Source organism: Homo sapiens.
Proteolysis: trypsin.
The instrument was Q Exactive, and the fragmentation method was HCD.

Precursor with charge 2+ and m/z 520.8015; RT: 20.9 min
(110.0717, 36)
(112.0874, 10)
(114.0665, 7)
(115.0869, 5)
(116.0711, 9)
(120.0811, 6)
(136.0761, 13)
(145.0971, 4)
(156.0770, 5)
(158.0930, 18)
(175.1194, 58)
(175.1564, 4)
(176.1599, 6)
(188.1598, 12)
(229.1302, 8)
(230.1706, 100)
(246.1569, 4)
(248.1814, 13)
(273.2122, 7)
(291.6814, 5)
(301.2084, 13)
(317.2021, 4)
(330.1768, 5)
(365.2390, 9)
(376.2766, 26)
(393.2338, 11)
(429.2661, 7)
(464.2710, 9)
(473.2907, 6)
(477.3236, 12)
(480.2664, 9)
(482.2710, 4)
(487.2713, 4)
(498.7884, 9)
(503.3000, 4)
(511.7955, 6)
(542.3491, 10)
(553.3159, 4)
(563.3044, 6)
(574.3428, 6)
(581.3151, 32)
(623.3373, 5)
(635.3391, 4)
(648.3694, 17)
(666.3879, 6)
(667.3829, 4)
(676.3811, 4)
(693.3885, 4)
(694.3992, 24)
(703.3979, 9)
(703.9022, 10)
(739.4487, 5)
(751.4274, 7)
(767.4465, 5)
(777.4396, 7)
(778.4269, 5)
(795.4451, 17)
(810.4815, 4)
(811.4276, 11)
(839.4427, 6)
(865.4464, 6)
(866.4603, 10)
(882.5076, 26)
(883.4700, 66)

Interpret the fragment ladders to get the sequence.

Taking the precursor at m/z 520.8015 with its charge of 2+, we get a neutral mass of 1039.588 Da.

The y ions, taken from the C-terminus, build up from water plus a proton (19.018):
y1 175.1194: +156.1016 = R
y2 246.1569: +71.0375 = A
y? 648.3694: +402.2125 = an unassigned stretch
Between the last y ion and the whole peptide (MH+): 392.23 = Y with the terminal +229.16

b series from the N-terminal end, starting value H+ (1.007):
b1 393.2338: +392.2265 = Y with the terminal +229.16
b2 480.2664: +87.0326 = S
b3 581.3151: +101.0487 = T
b4 694.3992: +113.0841 = L/I
b5 795.4451: +101.0459 = T
Step from the last b ion to MH+ less water: 227.14 = possibly A + R, or L/I + N, or Q + V (order not shown)

So the match is [TMT6plex]-YSTLTAR, and its mass works out to 1039.586 Da. Caveat: nothing in these steps tells L from I.

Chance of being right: 0.99
Peak labels: 112.0874 (immonium R-NH3) | 136.0761 (immonium Y) | 158.0930 (y1-NH3) | 175.1194 (y1) | 229.1302 (y2-NH3) | 230.1706 (tag ion) | 246.1569 (y2) | 330.1768 (y3-NH3) | 365.2390 (a1) | 393.2338 (b1) | 480.2664 (b2) | 511.7955 (precursor-H2O 2+) | 553.3159 (a3) | 563.3044 (b3-H2O) | 581.3151 (b3) | 648.3694 (y6) | 694.3992 (b4) | 767.4465 (a5) | 777.4396 (b5-H2O) | 795.4451 (b5)